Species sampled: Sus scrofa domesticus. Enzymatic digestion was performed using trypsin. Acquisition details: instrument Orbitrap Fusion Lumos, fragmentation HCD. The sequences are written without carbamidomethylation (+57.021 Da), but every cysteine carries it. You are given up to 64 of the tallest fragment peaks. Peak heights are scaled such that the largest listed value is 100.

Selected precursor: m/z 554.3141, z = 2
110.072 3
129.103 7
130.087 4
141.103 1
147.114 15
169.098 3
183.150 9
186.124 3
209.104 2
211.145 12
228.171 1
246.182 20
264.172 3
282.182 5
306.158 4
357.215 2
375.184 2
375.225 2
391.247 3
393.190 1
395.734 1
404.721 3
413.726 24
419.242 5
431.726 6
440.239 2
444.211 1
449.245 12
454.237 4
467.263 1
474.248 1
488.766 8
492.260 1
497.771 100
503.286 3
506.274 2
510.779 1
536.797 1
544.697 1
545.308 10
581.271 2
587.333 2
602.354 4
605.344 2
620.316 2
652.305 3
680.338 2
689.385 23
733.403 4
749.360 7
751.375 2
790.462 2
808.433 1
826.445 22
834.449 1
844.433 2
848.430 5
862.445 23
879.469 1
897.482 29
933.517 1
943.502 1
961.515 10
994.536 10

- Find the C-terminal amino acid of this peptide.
  Lysine (K)

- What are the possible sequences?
  LPAHSVQEVK
Probability correct: 99%
Close rivals: none in contention

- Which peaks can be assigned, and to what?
  110.072: Imm-H
129.103: y1-H2O
130.087: y1-NH3
141.103: int(PA-CO)
147.114: y1
169.098: int(PA)
183.150: a2
209.104: int(AH)
211.145: b2
228.171: y2-H2O
246.182: y2
264.172: b3-H2O
282.182: b3
306.158: int(PAH)
357.215: y3-H2O
375.225: y3
391.247: a4
393.190: int(PAHS)
404.721: y7-H2O++
413.726: y7++
419.242: b4
431.726: b8++
440.239: y8-H2O++
444.211: int(SVQE)
449.245: y8++
488.766: y9-H2O++
492.260: int(PAHSV)
497.771: y9++
503.286: y4
506.274: b5
545.308: prec-H2O++
587.333: b6-H2O
602.354: y5
605.344: b6
620.316: int(PAHSVQ)
689.385: y6
733.403: b7
808.433: y7-H2O
826.445: y7
834.449: a8
844.433: b8-H2O
862.445: b8
879.469: y8-H2O
897.482: y8
933.517: a9
943.502: b9-H2O
961.515: b9
994.536: y9

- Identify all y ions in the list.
  y1, y2, y3, y4, y5, y6, y7, y8 and y9.

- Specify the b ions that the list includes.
  b2, b3, b4, b5, b6, b7, b8 and b9.